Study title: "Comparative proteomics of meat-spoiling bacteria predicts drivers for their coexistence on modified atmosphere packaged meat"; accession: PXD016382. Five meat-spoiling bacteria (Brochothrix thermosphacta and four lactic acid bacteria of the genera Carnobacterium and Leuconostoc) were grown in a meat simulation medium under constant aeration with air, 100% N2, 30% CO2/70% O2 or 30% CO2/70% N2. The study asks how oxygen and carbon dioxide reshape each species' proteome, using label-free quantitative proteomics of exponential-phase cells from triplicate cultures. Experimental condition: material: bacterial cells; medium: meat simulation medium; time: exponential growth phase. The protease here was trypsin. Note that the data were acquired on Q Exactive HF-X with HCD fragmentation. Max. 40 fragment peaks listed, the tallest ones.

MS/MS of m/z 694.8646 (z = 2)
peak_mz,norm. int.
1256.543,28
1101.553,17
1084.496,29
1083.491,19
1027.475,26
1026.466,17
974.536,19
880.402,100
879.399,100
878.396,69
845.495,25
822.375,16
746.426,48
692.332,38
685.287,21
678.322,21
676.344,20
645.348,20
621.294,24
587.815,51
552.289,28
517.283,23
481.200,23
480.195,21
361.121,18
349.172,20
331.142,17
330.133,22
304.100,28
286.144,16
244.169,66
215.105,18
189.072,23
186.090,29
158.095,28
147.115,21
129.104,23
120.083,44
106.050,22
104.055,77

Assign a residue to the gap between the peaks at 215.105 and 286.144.
They sit 71.039 apart, and that matches alanine (A) (residue mass 71.037).

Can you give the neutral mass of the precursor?
1387.715 Da, the result of (m/z minus 1.00728) times 2.

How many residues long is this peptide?
The peptide has 13 residues.

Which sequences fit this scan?
1. VDAEEVTKAEAAR [very high, 99%]

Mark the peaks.
y5 at 517.283; y7 at 746.426; y8 at 845.495; y9 at 974.536; y11^2+ at 587.815; b2 at 215.105; b3 at 286.144; y1-NH3 at 158.095; internal AEE at 330.133
Probably mixed in: MGDGFGEASNASDK, 2+, precursor 693.30. Ions: y1 at 147.115; b2 at 189.072; b3 at 304.100; b4 at 361.121; y6 at 621.294; y7 at 692.332; y9 at 878.396